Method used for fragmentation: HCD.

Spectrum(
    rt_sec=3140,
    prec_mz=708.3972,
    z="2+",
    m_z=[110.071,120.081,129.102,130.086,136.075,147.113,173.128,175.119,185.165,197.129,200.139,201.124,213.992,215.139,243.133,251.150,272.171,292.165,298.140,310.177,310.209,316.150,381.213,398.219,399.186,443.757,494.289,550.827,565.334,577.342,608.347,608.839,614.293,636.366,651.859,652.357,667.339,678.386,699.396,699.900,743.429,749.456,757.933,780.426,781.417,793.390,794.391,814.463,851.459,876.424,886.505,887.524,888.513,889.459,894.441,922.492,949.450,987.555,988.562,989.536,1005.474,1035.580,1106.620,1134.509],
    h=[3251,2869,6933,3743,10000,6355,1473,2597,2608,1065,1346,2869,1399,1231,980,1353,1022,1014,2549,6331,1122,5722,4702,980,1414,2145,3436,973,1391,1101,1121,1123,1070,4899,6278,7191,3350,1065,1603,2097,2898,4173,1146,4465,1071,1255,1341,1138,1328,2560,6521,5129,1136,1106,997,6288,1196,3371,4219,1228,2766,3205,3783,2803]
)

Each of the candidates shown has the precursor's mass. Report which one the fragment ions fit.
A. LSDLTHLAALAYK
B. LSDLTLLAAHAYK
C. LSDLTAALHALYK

Answer: A (LSDLTHLAALAYK). b and y ions matched to peaks: 21 for A, 14 for B and 13 for C.

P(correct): 0.99
Fragment ions:
110.071 imm H
129.102 y1-H2O
130.086 y1-NH3
136.075 imm Y
147.113 y1
173.128 a2
197.129 internal-LT-H2O
201.124 b2
215.139 internal-LT
251.150 internal-HL
292.165 y2-H2O
298.140 b3-H2O
310.177 y2
316.150 b3
381.213 y3
443.757 y8++
494.289 y4
550.827 y10++
565.334 y5
608.347 y11++
636.366 y6
651.859 y12++
652.357 y12++ isotope
667.339 b6
699.396 precursor-H2O++
699.900 precursor-H2O++ isotope
749.456 y7
780.426 b7
851.459 b8
886.505 y8
922.492 b9
987.555 y9
1035.580 b10
1106.620 b11